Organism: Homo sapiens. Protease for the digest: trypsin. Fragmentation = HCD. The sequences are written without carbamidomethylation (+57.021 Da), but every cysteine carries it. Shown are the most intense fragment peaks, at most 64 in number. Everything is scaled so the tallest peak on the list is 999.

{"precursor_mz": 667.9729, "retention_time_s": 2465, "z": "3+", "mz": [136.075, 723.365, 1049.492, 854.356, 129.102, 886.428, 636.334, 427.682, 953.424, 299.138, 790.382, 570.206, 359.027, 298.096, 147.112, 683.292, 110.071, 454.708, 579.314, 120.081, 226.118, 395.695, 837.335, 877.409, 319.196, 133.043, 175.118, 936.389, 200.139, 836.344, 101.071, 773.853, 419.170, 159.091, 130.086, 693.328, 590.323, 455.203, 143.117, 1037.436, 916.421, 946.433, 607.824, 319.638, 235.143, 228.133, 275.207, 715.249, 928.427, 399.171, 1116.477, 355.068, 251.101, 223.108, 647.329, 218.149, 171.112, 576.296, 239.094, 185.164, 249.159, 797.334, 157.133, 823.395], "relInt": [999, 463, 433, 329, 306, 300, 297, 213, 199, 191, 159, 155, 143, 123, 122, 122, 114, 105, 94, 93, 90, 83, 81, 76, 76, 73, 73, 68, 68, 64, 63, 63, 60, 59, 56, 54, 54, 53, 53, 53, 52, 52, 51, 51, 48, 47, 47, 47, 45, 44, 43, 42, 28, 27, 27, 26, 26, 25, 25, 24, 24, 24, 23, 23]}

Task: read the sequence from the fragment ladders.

The precursor at m/z 667.9729, charge 3+, has a neutral mass of 2000.897 Da.

We read the y series from the C-terminus, starting from water plus a proton (19.018):
y1 147.112: +128.094 = K
y2 218.149: +71.037 = A
y3 319.196: +101.047 = T
y5 579.314: +260.118 = a mass that would fit L/I + M(+15.99), or P + Y
y6 636.334: +57.020 = G
y7 723.365: +87.031 = S
y8 886.428: +163.063 = Y
y9 1049.492: +163.064 = Y
From the final y ion to the whole peptide (MH+): 952.41 = an open gap

b-ion series, N-terminus onward, starting at 1.007 (a proton):
b2 298.096: +297.089 = a mass that would fit C(+57.02) + H
b? 570.206: +272.110 = an open gap
b? 683.292: +113.086 = L/I
b? 797.334: +114.042 = N
b? 854.356: +57.022 = G
b? 953.424: +99.068 = V
b? 1116.477: +163.053 = Y

From these steps alone: <gap 297.089><gap 272.110>LNGVYYSG<gap 260.118>TAK. I and L are not distinguished.

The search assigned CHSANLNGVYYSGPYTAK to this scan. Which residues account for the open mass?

297.089: C[Carbamidomethyl]H, 297.090 by calculation
272.110: SAN, 272.112 by calculation
260.118: PY, 260.116 by calculation
Peptide mass: 2000.905 Da (calculated).

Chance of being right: 99%
Labelled peaks: y1 at 147.112, y2 at 218.149, y3 at 319.196, y5 at 579.314, y6 at 636.334, y7 at 723.365, y8 at 886.428, y9 at 1049.492, b2 at 298.096, b5 at 570.206, b6 at 683.292, b7 at 797.334, b7²⁺ at 399.171, b8 at 854.356, b8²⁺ at 427.682, b9 at 953.424, b10 at 1116.477, y1-H2O at 129.102, y1-NH3 at 130.086, y2-H2O at 200.139, b8-H2O at 836.344, b8-NH3 at 837.335, b8-NH3²⁺ at 419.170, b9-NH3 at 936.389, a1 at 133.043, internal-YS-CO at 223.108, internal-NL at 228.133, internal-YS at 251.101, Imm-H at 110.071, Imm-Y at 136.075